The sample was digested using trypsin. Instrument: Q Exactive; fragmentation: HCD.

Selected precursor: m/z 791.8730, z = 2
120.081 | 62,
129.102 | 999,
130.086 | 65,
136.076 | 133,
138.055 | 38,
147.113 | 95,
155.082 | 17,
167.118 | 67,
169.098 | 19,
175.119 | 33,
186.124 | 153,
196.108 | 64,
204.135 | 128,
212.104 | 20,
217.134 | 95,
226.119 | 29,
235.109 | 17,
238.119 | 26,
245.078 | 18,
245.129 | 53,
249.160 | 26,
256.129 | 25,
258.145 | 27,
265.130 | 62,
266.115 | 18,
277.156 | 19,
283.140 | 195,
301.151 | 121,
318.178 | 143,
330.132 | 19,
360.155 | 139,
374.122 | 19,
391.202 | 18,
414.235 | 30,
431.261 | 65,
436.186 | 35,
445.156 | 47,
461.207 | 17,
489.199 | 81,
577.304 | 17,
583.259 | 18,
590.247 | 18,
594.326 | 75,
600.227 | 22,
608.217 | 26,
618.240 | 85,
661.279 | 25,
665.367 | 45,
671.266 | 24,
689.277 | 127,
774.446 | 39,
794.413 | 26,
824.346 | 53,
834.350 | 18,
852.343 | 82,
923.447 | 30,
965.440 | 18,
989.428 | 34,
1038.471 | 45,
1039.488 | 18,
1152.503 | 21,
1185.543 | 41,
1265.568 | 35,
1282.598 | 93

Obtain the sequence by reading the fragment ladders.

The precursor ion at m/z 791.8730 carries charge 2+, so its neutral mass is 1581.731 Da.

y series, read from the C-terminus, starting from water plus a proton (19.018):
y1 147.113: +128.095 = K
y2 204.135: +57.022 = G
y3 318.178: +114.043 = N
y4 431.261: +113.083 = L/I
y5 594.326: +163.065 = Y
y6 665.367: +71.041 = A
y7 794.413: +129.046 = E
y8 923.447: +129.034 = E
y9 1038.471: +115.024 = D
y10 1185.543: +147.072 = F
y11 1282.598: +97.055 = P
From: last y ion; to: whole peptide (MH+); difference: 300.14 = a mass that would fit H + Y, or N + W

The b series is read from the N-terminus and starts from a proton (1.007):
b(n) 301.151: +300.144 = a stretch that the mass alone does not identify
b(n) 989.428: +688.277 = a stretch that the mass alone does not identify
b(n) 1265.568: +276.140 = a mass that would fit L/I + Y
MH+ - H2O - last b ion: 299.16 = a mass that would fit L/I + W

The steps fix <300.144>PFDEEAYLNGK, where a mass stands for residues that they leave open. L = Leu or Ile.

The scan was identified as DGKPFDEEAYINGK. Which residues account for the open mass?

The gap of 300.144 is DGK, calculated 300.143.
The whole peptide comes to 1581.731 Da, against 1581.731 measured.

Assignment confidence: 99%
Fragment assignments: 129.102: y(1)-H2O, 283.140: b(3)-H2O, 186.124: y(2)-H2O, 318.178: y(3), 360.155: internal PFD, 136.076: Imm-Y, 204.135: y(2), 689.277: internal PFDEEA, 301.151: b(3), 147.113: y(1), 1282.598: y(11), 618.240: internal PFDEE, 489.199: internal PFDE, 594.326: y(5), 431.261: y(4), 130.086: y(1)-NH3, 120.081: Imm-F, 445.156: internal DEEA, 665.367: y(6), 1038.471: y(9), 1185.543: y(10), 1265.568: b(11), 989.428: b(9), 923.447: y(8), 414.235: y(4)-NH3, 794.413: y(7), 330.132: internal EEA, 374.122: internal DEE, 577.304: y(5)-NH3